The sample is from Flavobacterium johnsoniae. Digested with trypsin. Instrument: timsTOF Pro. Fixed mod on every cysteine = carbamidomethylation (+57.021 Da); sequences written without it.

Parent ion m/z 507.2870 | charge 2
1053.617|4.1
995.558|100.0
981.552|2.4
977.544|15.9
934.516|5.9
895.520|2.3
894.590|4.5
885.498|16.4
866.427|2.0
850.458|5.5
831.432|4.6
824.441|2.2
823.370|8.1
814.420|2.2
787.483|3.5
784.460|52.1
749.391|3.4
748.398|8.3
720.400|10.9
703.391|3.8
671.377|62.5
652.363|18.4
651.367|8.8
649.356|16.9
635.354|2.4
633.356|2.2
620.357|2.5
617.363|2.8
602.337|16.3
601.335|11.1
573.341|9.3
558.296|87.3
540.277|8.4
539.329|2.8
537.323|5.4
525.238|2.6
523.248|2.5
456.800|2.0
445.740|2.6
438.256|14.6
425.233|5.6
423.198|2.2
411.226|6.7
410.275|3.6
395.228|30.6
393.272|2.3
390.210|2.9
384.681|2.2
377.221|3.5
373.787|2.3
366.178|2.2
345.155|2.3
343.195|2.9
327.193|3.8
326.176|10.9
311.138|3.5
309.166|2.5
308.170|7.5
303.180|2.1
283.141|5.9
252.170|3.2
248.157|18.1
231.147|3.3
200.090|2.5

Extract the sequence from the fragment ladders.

The 2+ precursor ion, m/z 507.2870, has neutral mass 1012.559 Da.

y ladder, read from the C-terminal end, beginning with water plus a proton (19.018):
y2 248.157: +229.139 = possibly K + T
y3 395.228: +147.071 = F
y4 558.296: +163.068 = Y
y5 671.377: +113.081 = L/I
y6 784.460: +113.083 = L/I
y7 885.498: +101.038 = T
Intact peptide (MH+) less the final y ion: 128.07 = Q

So far the sequence reads QTLLYF{229.139}, with masses in place of the unread parts. Any L could be I.

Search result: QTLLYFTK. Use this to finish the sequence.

229.139: TK, 229.143 by calculation
Calculated mass 1012.559 Da; observed 1012.559 Da.

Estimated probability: 99%
Identified fragments:
y2 248.157
YF-CO internal 283.141
YF internal 311.138
b3-NH3 326.176
y5-H2O^2+ 327.193
b3 343.195
y3-H2O 377.221
y3 395.228
y4-H2O 540.277
y4 558.296
b5-H2O 601.335
y5 671.377
b6-H2O 748.398
b6-NH3 749.391
y6 784.460
y7 885.498